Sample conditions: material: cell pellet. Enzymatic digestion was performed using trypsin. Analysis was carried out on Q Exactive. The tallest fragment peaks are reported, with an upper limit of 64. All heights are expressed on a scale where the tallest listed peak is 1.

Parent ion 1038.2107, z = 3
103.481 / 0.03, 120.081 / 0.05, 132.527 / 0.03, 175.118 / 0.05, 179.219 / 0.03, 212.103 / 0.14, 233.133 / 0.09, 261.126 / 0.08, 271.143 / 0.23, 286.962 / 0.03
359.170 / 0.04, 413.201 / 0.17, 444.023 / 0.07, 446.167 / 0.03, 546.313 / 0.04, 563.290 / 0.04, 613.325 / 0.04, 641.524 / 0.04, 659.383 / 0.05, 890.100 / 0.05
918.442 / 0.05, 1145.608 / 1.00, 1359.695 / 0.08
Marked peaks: {"y1+": 175.118, "y6+": 659.383, "y10+": 1145.608, "y12+": 1359.695, "b2+": 261.126, "a2+": 233.133, "internal NP": 212.103, "internal PNF": 359.170, "internal PSLD": 413.201, "Imm-F": 120.081}
Peptide call: M(ox)IYTVTINPSLDYIIDVPNFQTGVLNR
Conf.: 60%
Next best: anything else (40%)
Precursor neutral mass: 3111.610 Da